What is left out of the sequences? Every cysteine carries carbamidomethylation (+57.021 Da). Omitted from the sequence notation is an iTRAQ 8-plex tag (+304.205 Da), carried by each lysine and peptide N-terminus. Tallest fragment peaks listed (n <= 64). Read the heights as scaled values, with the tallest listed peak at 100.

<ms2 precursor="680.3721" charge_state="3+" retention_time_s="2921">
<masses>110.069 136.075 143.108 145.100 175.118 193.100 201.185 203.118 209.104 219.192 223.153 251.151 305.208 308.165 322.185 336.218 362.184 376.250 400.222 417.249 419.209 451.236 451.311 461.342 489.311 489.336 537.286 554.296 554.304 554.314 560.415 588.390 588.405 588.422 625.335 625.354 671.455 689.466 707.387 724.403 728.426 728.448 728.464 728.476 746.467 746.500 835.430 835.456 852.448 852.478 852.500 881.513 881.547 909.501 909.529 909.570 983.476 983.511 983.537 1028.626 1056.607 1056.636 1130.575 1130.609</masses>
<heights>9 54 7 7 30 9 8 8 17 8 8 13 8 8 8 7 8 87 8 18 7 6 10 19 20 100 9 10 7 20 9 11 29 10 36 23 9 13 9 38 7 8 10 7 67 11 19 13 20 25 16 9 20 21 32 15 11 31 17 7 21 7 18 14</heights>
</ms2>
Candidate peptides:
1) ALVTGYFMQVAHLER (0.99)
Modified residues: only the fixed ones
Elemental formula: C86[13C]7H147N24[15N]O24S
Mass error: -1.6 ppm
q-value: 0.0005
From protein: RNA helicase (DHX15, A0ABI7YXM1)
Protein's organism: Felis catus
Neutral mass: 2038.094 Da
Annotated peaks: 175.118 [y1], 417.249 [y3], 554.304 [y4], 625.335 [y5], 724.403 [y6], 852.478 [y7], 983.511 [y8], 1130.575 [y9], 376.250 [b1], 489.336 [b2], 588.405 [b3], 746.467 [b5], 909.529 [b6], 1056.607 [b7], 400.222 [y3-NH3], 537.286 [y4-NH3], 707.387 [y6-NH3], 835.430 [y7-NH3], 728.464 [b5-H2O], 461.342 [a2], 560.415 [a3], 209.104 [int. AH], 223.153 [int. HL-CO], 251.151 [int. HL], 322.185 [int. AHL], 110.069 [immonium H], 136.075 [immonium Y]

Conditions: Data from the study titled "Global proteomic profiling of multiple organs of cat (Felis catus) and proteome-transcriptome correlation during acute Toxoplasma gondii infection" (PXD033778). The sample was prepared from Felis catus. Sample conditions: time: 7 days post-infection. Protease: trypsin. Instrument of acquisition: TripleTOF 5600.